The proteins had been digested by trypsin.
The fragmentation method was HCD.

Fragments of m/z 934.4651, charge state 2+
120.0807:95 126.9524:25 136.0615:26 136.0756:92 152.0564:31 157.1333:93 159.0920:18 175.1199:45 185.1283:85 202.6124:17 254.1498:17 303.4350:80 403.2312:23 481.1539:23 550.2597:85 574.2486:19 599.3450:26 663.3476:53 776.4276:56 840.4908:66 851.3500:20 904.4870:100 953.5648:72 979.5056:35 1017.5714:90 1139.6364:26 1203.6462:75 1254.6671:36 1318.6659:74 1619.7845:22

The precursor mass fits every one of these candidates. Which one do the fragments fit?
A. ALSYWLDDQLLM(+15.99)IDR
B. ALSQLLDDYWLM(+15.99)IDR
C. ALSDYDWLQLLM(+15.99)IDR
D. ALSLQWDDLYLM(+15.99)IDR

ALSDYDWLQLLM(+15.99)IDR, listed as C. The b and y ions that match come to 8 for A, 6 for B, 11 for C and 6 for D.

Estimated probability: 99%
Peak labels: 904.49 y7 | 157.13 a2 | 136.08 immonium Y | 1017.57 y8 | 550.26 b5 | 185.13 b2 | 1203.65 y9 | 1318.67 b11 | 840.49 y7-CH4SO | 776.43 y6 | 663.35 y5 | 175.12 y1 | 599.35 y5-CH4SO | 403.23 y3 | 481.15 internal SDYD | 851.35 b7 | 159.09 immonium W | 254.15 b3-H2O